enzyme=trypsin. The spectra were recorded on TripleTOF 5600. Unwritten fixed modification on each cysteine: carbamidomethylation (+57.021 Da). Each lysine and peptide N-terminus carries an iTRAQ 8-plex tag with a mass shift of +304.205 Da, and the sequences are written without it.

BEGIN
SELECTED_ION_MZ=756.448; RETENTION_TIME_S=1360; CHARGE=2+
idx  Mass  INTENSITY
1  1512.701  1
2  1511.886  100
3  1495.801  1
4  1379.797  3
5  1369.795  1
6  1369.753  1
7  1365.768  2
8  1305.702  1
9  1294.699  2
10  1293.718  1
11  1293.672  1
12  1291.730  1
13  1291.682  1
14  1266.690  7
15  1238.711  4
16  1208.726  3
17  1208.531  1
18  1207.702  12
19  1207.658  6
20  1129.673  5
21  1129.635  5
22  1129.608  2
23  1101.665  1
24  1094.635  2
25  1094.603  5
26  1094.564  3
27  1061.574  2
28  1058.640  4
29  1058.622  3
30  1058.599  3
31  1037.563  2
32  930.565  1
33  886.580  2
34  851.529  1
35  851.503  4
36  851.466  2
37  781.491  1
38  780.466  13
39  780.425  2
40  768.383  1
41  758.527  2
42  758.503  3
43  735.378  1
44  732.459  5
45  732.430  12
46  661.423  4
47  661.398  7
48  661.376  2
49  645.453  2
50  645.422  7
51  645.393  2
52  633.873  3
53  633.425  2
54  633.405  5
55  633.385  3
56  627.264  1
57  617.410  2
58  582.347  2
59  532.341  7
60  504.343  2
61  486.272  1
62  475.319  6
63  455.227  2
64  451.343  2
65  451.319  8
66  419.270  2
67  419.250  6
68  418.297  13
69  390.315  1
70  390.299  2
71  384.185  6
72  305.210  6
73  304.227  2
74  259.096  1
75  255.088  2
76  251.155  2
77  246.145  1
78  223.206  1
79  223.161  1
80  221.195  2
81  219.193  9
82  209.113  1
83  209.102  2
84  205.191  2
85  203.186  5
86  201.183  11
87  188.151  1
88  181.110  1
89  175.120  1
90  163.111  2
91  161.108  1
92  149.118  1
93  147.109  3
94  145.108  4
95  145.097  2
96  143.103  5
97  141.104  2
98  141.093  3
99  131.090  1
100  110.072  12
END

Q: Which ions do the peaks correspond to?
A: a1 390.299; b1 418.297; y1 451.319; b2 475.319; y2 582.347; a3 633.405; b3 661.398; b4 732.430; y4 780.466; y5 851.503; y6 1037.563; b7 1061.574; y7 1094.603; parent 1511.886

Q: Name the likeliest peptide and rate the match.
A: LGWAPTMK
Estimated confidence: 99%